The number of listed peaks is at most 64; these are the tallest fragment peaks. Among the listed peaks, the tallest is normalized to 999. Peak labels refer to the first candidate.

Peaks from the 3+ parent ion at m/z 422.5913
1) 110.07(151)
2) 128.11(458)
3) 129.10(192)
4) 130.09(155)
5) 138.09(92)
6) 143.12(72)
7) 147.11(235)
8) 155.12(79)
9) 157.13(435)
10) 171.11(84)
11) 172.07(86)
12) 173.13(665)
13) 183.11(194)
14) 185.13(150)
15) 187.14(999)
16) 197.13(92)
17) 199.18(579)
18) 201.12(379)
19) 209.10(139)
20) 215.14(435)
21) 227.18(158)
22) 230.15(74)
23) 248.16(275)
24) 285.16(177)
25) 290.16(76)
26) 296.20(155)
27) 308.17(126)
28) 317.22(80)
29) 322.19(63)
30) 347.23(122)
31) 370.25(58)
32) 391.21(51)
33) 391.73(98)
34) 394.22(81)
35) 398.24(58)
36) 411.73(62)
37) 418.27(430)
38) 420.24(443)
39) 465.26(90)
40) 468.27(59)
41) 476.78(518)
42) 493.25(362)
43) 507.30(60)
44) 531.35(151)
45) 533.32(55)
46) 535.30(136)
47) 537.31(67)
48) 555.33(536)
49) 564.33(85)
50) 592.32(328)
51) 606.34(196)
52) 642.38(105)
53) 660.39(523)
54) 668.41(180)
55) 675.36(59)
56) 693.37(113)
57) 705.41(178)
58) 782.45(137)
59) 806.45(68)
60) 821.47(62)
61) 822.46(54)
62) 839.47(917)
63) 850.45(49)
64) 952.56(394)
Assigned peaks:
y1 +K	147.11
y2 +T	248.16
y3 +V	347.23
y4 +A	418.27
y5 +H	555.33
y6 +I	668.41
y7 +N	782.45
y7++	391.73
y8 +G	839.47
y8++	420.24
y9 +L	952.56
y9++	476.78
y10++ +L	533.32
b2 +VT	201.12
y1-H2O	129.10
y1-NH3	130.09
y2-H2O	230.15
y5-H2O	537.31
y8-H2O	821.47
y8-NH3++	411.73
y9-NH3++	468.27
b2-H2O	183.11
b3-H2O	296.20
a2	173.13
LG-CO internal	143.12
LG internal	171.11
GN internal	172.07
TL-CO internal	187.14
TL-H2O internal	197.13
LL-CO internal	199.18
HA internal	209.10
TL internal	215.14
LL internal	227.18
LGN internal	285.16
HAV internal	308.17
IHA internal	322.19
LLGN internal	398.24
immonium H	110.07
Ranked matches:
#1 VTLLGNIHAVTK (99%)
Modifications: none
Mass error: +1.4 ppm
Explained intensity: 70%
Bonds covered: 10 of 11
From protein: 2-hydroxyacyl-CoA lyase 1 (HACL1, Q9UJ83)
Protein positions: 319-330
Neutral mass: 1264.752 Da

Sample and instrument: The sample originates from Homo sapiens. The data were collected using HCD fragmentation.